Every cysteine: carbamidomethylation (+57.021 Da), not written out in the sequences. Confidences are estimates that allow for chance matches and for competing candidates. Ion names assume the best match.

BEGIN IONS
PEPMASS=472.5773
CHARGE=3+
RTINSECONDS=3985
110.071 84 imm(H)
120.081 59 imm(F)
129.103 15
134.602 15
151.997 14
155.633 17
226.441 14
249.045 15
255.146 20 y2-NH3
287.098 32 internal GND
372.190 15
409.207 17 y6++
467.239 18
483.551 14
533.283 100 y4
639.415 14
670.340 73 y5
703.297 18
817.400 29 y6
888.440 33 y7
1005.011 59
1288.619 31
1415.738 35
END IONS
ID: KGNDIAFHFNPR (prob. 90%)
Modified residues: none; Monoisotopic mass: 1414.7106 Da; Mass error: -0.4 ppm; Matched intensity: 60%; Bond coverage: 4 of 11; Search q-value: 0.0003; Precursor neutral mass: 1414.710 Da

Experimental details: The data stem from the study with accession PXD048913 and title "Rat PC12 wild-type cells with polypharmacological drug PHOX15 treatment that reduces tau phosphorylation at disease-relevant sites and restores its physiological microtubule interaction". organism=Rattus norvegicus. Proteins were proteolysed with trypsin. Acquisition was done on Q Exactive.